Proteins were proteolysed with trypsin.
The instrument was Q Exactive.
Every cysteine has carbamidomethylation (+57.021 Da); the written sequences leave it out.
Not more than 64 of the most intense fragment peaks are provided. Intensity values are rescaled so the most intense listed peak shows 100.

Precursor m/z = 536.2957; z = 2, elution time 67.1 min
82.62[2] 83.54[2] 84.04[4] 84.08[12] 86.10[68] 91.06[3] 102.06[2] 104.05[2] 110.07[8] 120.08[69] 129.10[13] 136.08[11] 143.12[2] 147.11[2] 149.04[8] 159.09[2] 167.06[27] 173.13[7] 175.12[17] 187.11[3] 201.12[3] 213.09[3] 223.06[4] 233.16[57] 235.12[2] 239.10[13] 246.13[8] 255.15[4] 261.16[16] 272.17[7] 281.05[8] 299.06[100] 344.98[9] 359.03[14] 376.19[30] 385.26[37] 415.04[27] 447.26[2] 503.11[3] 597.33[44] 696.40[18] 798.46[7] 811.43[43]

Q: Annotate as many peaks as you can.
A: immonium F = 120.08, immonium L/I = 86.10, a2 = 233.16, y5 = 597.33, y7 = 811.43, y3 = 385.26, b3 = 376.19, y6 = 696.40, y1 = 175.12, b2 = 261.16, y2 = 272.17, y2-17 = 255.15, internal PD = 213.09

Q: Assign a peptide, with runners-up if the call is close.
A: FIDVPDLPR [0.99]

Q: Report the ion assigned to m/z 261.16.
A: That's b2 at m/z 261.16, in other words the first 2 residues (FI), charge 1+.

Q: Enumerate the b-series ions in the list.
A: b2 and b3.